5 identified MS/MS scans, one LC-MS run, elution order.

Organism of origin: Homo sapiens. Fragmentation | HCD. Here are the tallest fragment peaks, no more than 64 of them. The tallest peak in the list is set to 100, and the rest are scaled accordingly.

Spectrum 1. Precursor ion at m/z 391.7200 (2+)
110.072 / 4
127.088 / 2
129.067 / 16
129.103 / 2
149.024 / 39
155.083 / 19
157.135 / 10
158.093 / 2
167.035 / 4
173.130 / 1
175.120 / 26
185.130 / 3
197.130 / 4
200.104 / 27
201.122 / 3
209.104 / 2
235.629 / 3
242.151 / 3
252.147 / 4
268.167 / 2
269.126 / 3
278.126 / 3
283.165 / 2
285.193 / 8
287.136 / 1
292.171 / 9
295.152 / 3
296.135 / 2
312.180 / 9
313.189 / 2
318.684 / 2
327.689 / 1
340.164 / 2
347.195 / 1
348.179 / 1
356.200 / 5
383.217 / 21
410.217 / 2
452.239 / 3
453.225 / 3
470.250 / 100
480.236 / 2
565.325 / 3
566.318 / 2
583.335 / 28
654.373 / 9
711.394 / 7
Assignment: AGALSAHR (99%)
Calculated monoisotopic mass: 781.4195 Da
Neutral mass: 781.425 Da
Labelled peaks: 110.07 [immonium H], 129.07 [b2], 157.14 [AL-CO internal], 158.09 [y1-NH3], 175.12 [y1], 185.13 [AL internal], 200.10 [b3], 209.10 [AH internal], 235.63 [y4^2], 242.15 [GAL internal], 278.13 [SAH-H2O internal], 283.17 [y5-H2O^2], 285.19 [a4], 292.17 [y5^2], 295.15 [y2-NH3], 296.14 [SAH internal], 312.18 [y2], 313.19 [b4], 318.68 [y6-H2O^2], 327.69 [y6^2], 347.20 [y7-H2O^2], 356.20 [y7^2], 383.22 [y3], 452.24 [y4-H2O], 453.23 [y4-NH3], 470.25 [y4], 565.33 [y5-H2O], 583.34 [y5], 654.37 [y6], 711.39 [y7]

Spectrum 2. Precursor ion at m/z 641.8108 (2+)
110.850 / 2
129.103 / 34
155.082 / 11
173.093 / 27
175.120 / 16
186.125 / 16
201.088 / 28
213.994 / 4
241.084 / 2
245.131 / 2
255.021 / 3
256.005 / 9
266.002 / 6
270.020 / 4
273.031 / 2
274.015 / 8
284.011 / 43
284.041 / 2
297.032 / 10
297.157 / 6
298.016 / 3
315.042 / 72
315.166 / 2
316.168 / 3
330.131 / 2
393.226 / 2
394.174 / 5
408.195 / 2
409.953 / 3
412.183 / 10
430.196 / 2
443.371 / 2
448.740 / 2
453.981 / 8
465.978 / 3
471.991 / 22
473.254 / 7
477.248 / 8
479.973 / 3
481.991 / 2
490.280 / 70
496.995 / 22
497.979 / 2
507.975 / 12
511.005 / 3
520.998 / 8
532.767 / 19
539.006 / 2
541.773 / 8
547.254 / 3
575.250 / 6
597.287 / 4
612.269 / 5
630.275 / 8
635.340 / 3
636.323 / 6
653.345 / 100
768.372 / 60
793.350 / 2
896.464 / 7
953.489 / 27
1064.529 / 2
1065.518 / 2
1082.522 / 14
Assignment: AEEGKDYPFAR (99%)
Calculated monoisotopic mass: 1281.5990 Da
Neutral mass: 1281.607 Da
Labelled peaks: 173.09 [a2], 175.12 [y1], 186.13 [GK internal], 201.09 [b2], 245.13 [PF internal], 297.16 [EGK-H2O internal], 315.17 [EGK internal], 316.17 [PFA internal], 330.13 [b3], 393.23 [y3], 408.20 [YPF internal], 430.20 [EGKD internal], 448.74 [y7^2], 473.25 [y4-NH3], 477.25 [y8^2], 490.28 [y4], 532.77 [y9-H2O^2], 541.77 [y9^2], 597.29 [y10-H2O^2], 612.27 [b6-H2O], 630.28 [b6], 636.32 [y5-NH3], 653.35 [y5], 768.37 [y6], 793.35 [b7], 896.46 [y7], 953.49 [y8], 1064.53 [y9-H2O], 1065.52 [y9-NH3], 1082.52 [y9]

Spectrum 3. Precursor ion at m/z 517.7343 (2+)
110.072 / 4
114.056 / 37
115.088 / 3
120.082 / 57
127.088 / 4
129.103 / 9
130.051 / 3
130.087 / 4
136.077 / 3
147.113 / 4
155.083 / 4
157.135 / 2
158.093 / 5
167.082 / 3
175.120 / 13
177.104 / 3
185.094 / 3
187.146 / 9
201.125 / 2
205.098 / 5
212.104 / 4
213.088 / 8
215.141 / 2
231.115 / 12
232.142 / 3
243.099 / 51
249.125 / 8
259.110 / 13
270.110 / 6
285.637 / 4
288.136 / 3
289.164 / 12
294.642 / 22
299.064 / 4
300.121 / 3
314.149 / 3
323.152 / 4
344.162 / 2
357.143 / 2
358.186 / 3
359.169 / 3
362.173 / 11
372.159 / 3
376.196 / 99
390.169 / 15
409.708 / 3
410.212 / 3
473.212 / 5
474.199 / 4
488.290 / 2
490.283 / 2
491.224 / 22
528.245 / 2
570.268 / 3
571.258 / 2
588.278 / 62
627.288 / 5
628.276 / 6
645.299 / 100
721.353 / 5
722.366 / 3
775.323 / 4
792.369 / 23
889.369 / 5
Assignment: [Acetyl]-AEFGPDSGGR (99%)
Calculated monoisotopic mass: 1033.4465 Da
Neutral mass: 1033.454 Da
Labelled peaks: 114.06 [b1], 120.08 [immonium F], 127.09 [GP-CO internal], 155.08 [GP internal], 158.09 [y1-NH3], 175.12 [y1], 177.10 [FG-CO internal], 185.09 [PD-CO internal], 205.10 [FG internal], 213.09 [PD internal], 232.14 [y2], 243.10 [b2], 270.11 [GPD internal], 285.64 [y6-H2O^2], 289.16 [y3], 294.64 [y6^2], 300.12 [PDS internal], 314.15 [y7-H2O^2], 323.15 [y7^2], 357.14 [GPDS internal], 358.19 [y4-H2O], 359.17 [y4-NH3], 362.17 [a3], 372.16 [b3-H2O], 376.20 [y4], 390.17 [b3], 473.21 [y5-H2O], 474.20 [y5-NH3], 491.22 [y5], 570.27 [y6-H2O], 588.28 [y6], 627.29 [y7-H2O], 628.28 [y7-NH3], 645.30 [y7], 792.37 [y8]

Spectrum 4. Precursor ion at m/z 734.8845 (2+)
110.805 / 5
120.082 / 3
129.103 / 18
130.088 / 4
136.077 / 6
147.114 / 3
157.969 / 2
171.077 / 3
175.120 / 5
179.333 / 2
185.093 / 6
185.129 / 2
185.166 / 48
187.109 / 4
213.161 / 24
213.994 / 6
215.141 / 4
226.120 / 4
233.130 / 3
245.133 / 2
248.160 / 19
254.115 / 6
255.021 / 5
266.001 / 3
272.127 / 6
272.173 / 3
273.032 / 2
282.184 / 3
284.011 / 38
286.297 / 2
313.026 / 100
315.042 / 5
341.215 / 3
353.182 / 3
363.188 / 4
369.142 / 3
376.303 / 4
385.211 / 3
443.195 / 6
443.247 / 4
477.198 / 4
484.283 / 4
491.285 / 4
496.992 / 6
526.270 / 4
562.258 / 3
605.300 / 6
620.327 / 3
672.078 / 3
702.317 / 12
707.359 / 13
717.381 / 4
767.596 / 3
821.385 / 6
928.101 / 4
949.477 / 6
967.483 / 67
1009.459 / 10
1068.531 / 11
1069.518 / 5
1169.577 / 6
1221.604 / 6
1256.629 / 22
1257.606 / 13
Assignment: IVSTTPYSEKDTK (99%)
Calculated monoisotopic mass: 1467.7457 Da
Neutral mass: 1467.754 Da
Labelled peaks: 129.10 [y1-H2O], 130.09 [y1-NH3], 136.08 [immonium Y], 147.11 [y1], 185.17 [a2], 213.16 [b2], 248.16 [y2], 282.18 [b3-H2O], 363.19 [y3], 477.20 [PYSE internal], 484.28 [b5-H2O], 491.29 [y4], 605.30 [PYSEK internal], 620.33 [y5], 707.36 [y6], 949.48 [y8-H2O], 967.48 [y8], 1068.53 [y9], 1169.58 [y10], 1221.60 [b11]

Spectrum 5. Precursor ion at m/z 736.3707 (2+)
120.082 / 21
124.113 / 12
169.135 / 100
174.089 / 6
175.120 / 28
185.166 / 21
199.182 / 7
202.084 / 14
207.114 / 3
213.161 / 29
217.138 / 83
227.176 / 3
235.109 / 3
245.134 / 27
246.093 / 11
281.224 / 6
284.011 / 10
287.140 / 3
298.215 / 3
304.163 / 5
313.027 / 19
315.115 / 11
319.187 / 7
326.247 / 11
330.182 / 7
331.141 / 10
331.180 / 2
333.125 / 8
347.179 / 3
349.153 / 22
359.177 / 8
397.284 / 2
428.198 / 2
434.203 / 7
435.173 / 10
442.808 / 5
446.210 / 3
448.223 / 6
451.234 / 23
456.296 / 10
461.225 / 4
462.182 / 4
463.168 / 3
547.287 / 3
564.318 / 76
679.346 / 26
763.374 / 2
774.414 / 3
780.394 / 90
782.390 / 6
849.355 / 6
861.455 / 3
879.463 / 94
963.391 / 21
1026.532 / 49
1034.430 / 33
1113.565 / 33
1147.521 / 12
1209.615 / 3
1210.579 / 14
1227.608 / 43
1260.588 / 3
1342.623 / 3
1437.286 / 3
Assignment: IMNSFVTDIFER (99%)
Calculated monoisotopic mass: 1470.7177 Da
Neutral mass: 1470.727 Da
Labelled peaks: 120.08 [immonium F], 174.09 [NS-CO internal], 175.12 [y1], 202.08 [NS internal], 207.11 [SF-CO internal], 217.14 [a2], 235.11 [SF internal], 245.13 [b2], 246.09 [MN internal], 287.14 [y2-NH3], 304.16 [y2], 315.12 [MNS-H2O internal], 331.14 [NSF-H2O internal], 331.18 [a3], 333.13 [MNS internal], 349.15 [NSF internal], 359.18 [b3], 428.20 [b4-H2O], 434.20 [y3-NH3], 446.21 [b4], 448.22 [NSFV internal], 451.23 [y3], 547.29 [y4-NH3], 564.32 [y4], 679.35 [y5], 763.37 [y6-NH3], 780.39 [y6], 861.46 [y7-H2O], 879.46 [y7], 1026.53 [y8], 1113.57 [y9], 1210.58 [y10-NH3], 1227.61 [y10]